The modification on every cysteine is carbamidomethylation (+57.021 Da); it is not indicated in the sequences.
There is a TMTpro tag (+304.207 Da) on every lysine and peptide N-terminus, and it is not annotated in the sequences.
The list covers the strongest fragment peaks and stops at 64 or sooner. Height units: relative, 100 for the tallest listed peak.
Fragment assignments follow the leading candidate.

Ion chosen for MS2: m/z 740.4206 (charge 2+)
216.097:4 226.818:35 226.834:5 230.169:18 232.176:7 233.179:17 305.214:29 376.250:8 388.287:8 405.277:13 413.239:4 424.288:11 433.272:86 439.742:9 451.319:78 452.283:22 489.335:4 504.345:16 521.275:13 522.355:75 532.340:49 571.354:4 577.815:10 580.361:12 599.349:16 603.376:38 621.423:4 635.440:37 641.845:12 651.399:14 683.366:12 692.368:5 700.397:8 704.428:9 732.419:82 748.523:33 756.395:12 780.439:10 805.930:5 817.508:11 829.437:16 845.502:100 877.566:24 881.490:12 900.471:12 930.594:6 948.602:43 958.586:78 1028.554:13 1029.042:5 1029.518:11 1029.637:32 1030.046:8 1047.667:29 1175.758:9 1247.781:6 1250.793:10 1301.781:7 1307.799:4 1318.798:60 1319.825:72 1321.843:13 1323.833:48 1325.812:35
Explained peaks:
451.319  y1
580.361  y2
651.399  y3
780.439  y4
881.490  y5
1028.554  y6
452.283  b1
599.349  b2
700.397  b3
829.437  b4
900.471  b5
1029.518  b6
424.288  a1
571.354  a2
305.214  whole tag
Best candidate: FFTEAEK (prob. 99%)
PTMs: only the fixed ones | Monoisotopic mass: 1478.8266 Da | Precursor error: +0.0 ppm | Organism: Bdellovibrio bacteriovorus | Observed mass: 1478.827 Da | Residues whose order the peaks leave open: none

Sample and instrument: enzyme=trypsin. Instrument = Orbitrap Fusion Lumos.